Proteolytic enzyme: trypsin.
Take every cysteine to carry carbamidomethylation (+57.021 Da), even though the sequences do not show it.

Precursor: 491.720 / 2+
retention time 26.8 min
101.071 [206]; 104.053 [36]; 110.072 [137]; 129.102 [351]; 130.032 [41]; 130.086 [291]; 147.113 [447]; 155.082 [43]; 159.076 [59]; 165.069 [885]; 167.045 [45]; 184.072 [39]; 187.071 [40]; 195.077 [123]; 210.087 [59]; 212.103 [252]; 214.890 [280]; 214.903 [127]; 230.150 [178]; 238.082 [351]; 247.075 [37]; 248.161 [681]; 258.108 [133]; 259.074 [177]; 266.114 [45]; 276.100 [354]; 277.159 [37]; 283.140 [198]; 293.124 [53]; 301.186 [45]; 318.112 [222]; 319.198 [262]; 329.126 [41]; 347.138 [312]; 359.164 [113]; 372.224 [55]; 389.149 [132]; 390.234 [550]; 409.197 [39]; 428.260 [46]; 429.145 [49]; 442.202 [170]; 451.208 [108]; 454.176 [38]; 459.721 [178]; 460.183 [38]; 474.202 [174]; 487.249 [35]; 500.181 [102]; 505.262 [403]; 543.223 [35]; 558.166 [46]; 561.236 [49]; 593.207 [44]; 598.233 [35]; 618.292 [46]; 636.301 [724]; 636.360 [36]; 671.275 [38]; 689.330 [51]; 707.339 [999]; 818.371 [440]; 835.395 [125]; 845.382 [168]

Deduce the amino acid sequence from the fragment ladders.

With a charge of 2+, the precursor at m/z 491.720 amounts to 981.425 Da as a neutral molecule.

With water plus a proton (19.018) as the starting point, the y ladder from the C-terminus reads:
y1 147.113: +128.095 = K
y2 248.161: +101.048 = T
y3 319.198: +71.037 = A
y4 390.234: +71.036 = A
y5 505.262: +115.028 = D
y6 636.301: +131.039 = M
y7 707.339: +71.038 = A
y8 835.395: +128.056 = Q
What remains between the final y ion and the whole peptide (MH+)? 147.04 = M(+15.99)

b-ion ladder, read starting at the N-terminus, from a single proton (1.007):
b2 276.100: +275.093 = a gap (could be M(+15.99) + Q, in either order)
b3 347.138: +71.038 = A
b5 593.207: +246.069 = a gap (could be D + M, in either order)

The matched sequence, M[Oxidation]QAMDAATK, has a theoretical mass of 981.426 Da.

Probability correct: 99%
Fragment assignments: 147.11 = y1, 248.16 = y2, 319.20 = y3, 390.23 = y4, 505.26 = y5, 636.30 = y6, 707.34 = y7, 835.40 = y8, 276.10 = b2, 347.14 = b3, 593.21 = b5, 129.10 = y1-H2O, 130.09 = y1-NH3, 230.15 = y2-H2O, 301.19 = y3-H2O, 372.22 = y4-H2O, 487.25 = y5-H2O, 618.29 = y6-H2O, 689.33 = y7-H2O, 818.37 = y8-NH3, 409.20 = y8-H2O++, 212.10 = b2-CH4SO, 259.07 = b2-NH3, 283.14 = b3-CH4SO, 329.13 = b3-H2O, 459.72 = parent-CH4SO++, 159.08 = int(DA-CO), 187.07 = int(DA), 247.08 = int(MD), 258.11 = int(DAA), 318.11 = int(AMD), 389.15 = int(AMDA), 101.07 = imm(Q), 104.05 = imm(M)